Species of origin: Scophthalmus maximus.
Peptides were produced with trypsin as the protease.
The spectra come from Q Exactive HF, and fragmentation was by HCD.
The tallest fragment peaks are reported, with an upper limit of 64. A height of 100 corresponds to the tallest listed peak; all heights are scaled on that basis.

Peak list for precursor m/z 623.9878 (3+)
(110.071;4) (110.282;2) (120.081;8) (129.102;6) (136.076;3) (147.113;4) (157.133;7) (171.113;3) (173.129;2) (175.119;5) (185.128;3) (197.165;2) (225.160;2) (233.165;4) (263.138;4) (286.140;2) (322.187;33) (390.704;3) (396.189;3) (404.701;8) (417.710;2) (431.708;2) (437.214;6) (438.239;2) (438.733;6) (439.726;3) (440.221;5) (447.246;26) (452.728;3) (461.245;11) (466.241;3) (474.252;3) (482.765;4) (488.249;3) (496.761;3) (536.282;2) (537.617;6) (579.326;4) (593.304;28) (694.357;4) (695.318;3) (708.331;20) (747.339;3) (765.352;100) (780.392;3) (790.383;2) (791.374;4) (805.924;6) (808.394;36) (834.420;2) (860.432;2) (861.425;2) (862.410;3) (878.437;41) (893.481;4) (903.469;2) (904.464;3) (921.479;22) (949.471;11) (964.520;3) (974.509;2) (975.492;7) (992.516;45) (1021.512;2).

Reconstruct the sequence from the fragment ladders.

The precursor at m/z 623.9878 with charge 3+ has a neutral mass of 1868.942 Da.

y series, read from the C-terminus, beginning at water plus a proton (19.018):
y1 175.119: +156.101 = R
y2 322.187: +147.068 = F
y3 437.214: +115.027 = D
y4 536.282: +99.068 = V
y5 593.304: +57.022 = G
y6 708.331: +115.027 = D
y7 765.352: +57.021 = G
y8 878.437: +113.085 = L/I
y9 949.471: +71.034 = A
How far from the last y ion to MH+? 920.48 = a gap, not read here

b series, read from the N-terminus, beginning at a proton (1.007):
b ion 466.241: +465.234 = a gap, not read here
b ion 579.326: +113.085 = L/I
b ion 694.357: +115.031 = D
b ion 808.394: +114.037 = N
b ion 921.479: +113.085 = L/I
b ion 992.516: +71.037 = A

Sequence with mass gaps: [gap 465.234]LDNLALGDGVDFR. Each L may be isoleucine.

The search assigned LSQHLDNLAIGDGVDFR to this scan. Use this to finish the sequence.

465.234 Da is LSQH, whose residues add up to 465.234.
Calculated mass 1868.938 Da; observed 1868.942 Da.

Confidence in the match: almost certain, 99%
Peak annotations: 175.119 y1 | 322.187 y2 | 437.214 y3 | 536.282 y4 | 593.304 y5 | 708.331 y6 | 765.352 y7 | 878.437 y8 | 439.726 y8++ | 949.471 y9 | 466.241 b4 | 579.326 b5 | 694.357 b6 | 808.394 b7 | 404.701 b7++ | 921.479 b8 | 461.245 b8++ | 992.516 b9 | 496.761 b9++ | 747.339 y7-H2O | 860.432 y8-H2O | 790.383 b7-H2O | 791.374 b7-NH3 | 396.189 b7-NH3++ | 903.469 b8-H2O | 452.728 b8-NH3++ | 974.509 b9-H2O | 975.492 b9-NH3 | 488.249 b9-NH3++ | 173.129 a2 | 893.481 a8 | 964.520 a9 | 157.133 int(LA-CO) | 171.113 int(IG) | 185.128 int(LA) | 286.140 int(IGD) | 110.071 H immonium | 120.081 F immonium